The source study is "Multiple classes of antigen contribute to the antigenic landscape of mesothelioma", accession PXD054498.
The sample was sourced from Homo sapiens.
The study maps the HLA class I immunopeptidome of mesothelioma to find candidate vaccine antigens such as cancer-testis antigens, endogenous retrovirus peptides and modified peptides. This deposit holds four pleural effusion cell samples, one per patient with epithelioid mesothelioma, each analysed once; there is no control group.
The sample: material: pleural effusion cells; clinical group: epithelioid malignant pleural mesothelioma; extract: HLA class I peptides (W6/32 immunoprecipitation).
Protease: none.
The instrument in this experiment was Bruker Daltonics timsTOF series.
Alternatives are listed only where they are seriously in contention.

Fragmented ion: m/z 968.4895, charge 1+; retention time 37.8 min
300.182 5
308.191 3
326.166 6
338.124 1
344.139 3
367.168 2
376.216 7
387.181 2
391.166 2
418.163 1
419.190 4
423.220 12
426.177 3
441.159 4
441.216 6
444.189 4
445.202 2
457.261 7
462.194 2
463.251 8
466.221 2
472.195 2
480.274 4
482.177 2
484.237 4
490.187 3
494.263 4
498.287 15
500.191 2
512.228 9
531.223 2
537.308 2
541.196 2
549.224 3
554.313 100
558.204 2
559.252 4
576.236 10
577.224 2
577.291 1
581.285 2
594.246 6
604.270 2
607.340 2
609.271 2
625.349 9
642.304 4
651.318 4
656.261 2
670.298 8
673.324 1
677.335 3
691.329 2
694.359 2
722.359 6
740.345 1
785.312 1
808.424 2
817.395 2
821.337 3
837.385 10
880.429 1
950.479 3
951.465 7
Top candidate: VEDAPPIDL [confident]
PTMs: none; Elemental formula: C43H69N9O16; Intensity explained: 54%; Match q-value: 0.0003
Ions assigned: 308.191 (internal-PPI), 326.166 (internal-PID), 344.139 (b3+), 423.220 (internal-PPID), 457.261 (y4+), 484.237 (a5+), 512.228 (b5+), 554.313 (y5+), 581.285 (a6+), 607.340 (y6-H2O+), 609.271 (b6+), 625.349 (y6+), 694.359 (a7+), 722.359 (b7+), 837.385 (b8+), 950.479 (precursor-H2O+), 951.465 (precursor-NH3+)
Probably co-isolated: FSSANSPFL (1+), giving 376.216 (y3+), 463.251 (y4+), 577.291 (y5+), 594.246 (b6+)